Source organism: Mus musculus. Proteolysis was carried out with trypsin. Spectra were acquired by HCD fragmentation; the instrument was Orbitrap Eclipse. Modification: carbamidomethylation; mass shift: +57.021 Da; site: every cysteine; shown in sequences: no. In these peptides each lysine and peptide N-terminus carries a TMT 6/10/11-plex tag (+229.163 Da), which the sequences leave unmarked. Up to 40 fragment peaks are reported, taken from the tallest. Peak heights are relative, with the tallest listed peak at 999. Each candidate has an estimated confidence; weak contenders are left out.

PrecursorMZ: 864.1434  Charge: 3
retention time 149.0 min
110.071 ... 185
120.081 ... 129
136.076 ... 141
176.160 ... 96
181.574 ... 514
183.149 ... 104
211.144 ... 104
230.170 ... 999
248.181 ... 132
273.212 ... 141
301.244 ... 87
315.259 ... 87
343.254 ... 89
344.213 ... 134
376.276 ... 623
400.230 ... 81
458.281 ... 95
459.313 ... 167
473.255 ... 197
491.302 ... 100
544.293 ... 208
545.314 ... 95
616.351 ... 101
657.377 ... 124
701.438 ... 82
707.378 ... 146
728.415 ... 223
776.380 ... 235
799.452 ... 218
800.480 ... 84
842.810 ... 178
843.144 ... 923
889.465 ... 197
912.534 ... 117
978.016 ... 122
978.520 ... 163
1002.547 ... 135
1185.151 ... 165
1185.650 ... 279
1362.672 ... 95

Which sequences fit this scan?
NEALAALLRDGETLEELM(ox)K, very high

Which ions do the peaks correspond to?
intact tag (230.170); y1 (376.276); b5 (728.415); b6 (799.452); b3 (544.293); b2 (473.255); p-CH4SO^3+ (842.810); y2-CH4SO (459.313); b16^2+ M+1 (978.520); b1 (344.213); b4 (657.377); b16^2+ (978.016); b7 (912.534); y4-CH4SO (701.438)

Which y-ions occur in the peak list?
y1.

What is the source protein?
Plastin-3 (Pls3, Q99K51), residues 248 to 266.